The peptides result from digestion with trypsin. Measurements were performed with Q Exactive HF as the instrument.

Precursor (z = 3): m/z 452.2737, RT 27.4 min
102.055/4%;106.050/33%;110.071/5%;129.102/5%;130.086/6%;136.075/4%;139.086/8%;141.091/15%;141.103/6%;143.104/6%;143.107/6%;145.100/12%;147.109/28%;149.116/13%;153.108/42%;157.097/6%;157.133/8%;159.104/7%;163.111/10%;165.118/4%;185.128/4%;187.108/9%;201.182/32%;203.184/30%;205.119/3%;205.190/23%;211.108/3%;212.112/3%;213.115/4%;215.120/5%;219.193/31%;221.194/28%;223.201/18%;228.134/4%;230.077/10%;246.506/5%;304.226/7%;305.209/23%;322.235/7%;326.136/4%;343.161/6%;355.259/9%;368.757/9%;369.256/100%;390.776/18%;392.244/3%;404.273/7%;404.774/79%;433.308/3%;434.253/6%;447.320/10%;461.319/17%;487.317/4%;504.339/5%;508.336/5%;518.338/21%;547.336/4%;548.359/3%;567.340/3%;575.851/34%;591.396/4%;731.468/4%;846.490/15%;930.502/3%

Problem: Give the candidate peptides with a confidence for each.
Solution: [iTRAQ8plex]-K[iTRAQ8plex]ALNDVS - 98%

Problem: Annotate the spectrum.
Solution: y1 (106.050), y2 (205.119), b1++ (369.256), b2++ (404.774), b3++ (461.319), b4++ (518.338), b5++ (575.851), y2-H2O (187.108), b5-NH3++ (567.340), internal-LND (343.161), cleaved tag (305.209)

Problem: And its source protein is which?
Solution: Spermidine synthase (SRM, A0A452DMN3), residues 296 to 302.

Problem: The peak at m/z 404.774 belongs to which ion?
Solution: Identity of m/z 404.774: b2++ - the first 2 residues (KA), charge 2+.

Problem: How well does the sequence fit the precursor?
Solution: The m/z should be 452.2765 in theory, so the error is -6.2 ppm.